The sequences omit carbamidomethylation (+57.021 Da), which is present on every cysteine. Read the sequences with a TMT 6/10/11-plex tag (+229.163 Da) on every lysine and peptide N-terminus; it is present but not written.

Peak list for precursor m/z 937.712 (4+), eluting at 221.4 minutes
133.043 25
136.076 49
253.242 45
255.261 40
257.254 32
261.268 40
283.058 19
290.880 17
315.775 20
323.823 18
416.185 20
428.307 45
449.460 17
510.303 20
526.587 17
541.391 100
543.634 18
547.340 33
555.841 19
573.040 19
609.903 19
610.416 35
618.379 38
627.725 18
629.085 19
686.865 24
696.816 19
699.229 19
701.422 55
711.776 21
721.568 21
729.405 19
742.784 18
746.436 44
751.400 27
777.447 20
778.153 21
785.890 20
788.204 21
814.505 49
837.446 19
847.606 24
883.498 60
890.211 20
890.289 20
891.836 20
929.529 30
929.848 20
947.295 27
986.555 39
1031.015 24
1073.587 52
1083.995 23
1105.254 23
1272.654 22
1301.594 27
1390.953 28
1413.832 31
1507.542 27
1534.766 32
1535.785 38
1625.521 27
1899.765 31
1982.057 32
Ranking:
* VVICLDGSQYAEDAYNWYVQNFHQAGNK | 90%
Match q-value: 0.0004
From protein: UspA domain-containing protein (MGAL_10B072729, A0A8B6GM25)
Position in protein: 4-31
Protein's organism: Mytilus galloprovincialis
Neutral mass: 3746.819 Da
Fragment ions:
  547.340 y3
  618.379 y4
  746.436 y5
  883.498 y6
  1272.654 y9
  428.307 b2
  541.391 b3
  701.422 b4
  814.505 b5
  929.529 b6
  986.555 b7
  1073.587 b8
  729.405 y5-NH3
  133.043 imm(C(cam))
  136.076 imm(Y)

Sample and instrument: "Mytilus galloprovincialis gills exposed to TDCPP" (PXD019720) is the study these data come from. The sample material stems from Mytilus galloprovincialis. Conditions of this sample: run type: fraction series; material: gills; mixed conditions: control, solvent control (acetone) and TDCPP 10 µg/L at 7 and 28 days; extract: high pH reversed-phase peptide fraction; fraction: fraction 8. Peptides were produced with trypsin as the protease. The experiment used LTQ Orbitrap Elite as its mass spectrometer.